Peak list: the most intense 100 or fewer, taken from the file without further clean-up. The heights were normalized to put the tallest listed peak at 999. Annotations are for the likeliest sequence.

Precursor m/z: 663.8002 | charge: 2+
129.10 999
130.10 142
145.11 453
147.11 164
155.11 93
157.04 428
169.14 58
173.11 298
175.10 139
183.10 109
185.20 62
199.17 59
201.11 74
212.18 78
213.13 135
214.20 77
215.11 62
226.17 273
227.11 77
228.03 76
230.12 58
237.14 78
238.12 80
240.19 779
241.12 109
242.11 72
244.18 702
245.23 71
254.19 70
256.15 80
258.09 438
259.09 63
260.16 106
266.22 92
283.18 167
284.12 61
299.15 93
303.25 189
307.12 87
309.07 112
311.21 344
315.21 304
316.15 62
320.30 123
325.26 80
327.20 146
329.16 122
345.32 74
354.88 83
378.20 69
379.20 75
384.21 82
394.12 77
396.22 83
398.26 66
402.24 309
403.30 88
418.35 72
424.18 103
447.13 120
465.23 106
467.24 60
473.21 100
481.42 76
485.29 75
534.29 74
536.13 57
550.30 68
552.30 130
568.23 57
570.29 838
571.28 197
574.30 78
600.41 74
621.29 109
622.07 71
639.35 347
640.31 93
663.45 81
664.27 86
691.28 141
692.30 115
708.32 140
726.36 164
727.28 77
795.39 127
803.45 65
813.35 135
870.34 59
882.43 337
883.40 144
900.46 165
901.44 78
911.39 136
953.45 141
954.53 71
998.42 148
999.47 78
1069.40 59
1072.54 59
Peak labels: {"147.11": "y1", "244.18": "y2", "315.21": "y3", "402.24": "y4", "473.21": "y5", "570.29": "y6", "911.39": "y9", "998.42": "y10", "1069.40": "y11", "157.04": "b2", "258.09": "b3", "329.16": "b4", "226.17": "y2-H2O", "384.21": "y4-H2O", "552.30": "y6-H2O", "639.35": "y7-H3PO4", "320.30": "y7-H3PO4++", "726.36": "y8-H3PO4", "813.35": "y9-H3PO4", "900.46": "y10-H3PO4", "1072.54": "y12-H3PO4", "240.19": "b3-H2O", "311.21": "b4-H2O", "398.26": "b5-H2O", "485.29": "b6-H2O", "129.10": "a2", "230.12": "a3", "403.30": "y4 M+1", "571.28": "y6 M+1", "640.31": "y7-H3PO4 M+1", "727.28": "y8-H3PO4 M+1", "901.44": "y10-H3PO4 M+1", "999.47": "y10 M+1"}
Possible sequences:
  GVTASSSS(ph)PASAPK (prob. 0.90)
  GVTASSS(ph)SPASAPK (prob. 0.05)
Same sequence; the site is what is uncertain.
Modified residues: phosphorylation on S8 | Calculated mass: 1325.5864 Da | Precursor mass error: -0.4 ppm | Organism: Mus musculus | Precursor neutral mass: 1325.586 Da

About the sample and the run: Organism: Mus musculus. Conditions of this sample: material: spinal cord lysate; extract: SDS-PAGE gel slice, in-gel trypsin digest. The experiment used Orbitrap Fusion Lumos as its mass spectrometer. Expect fragment mass errors of up to 0.5 m/z.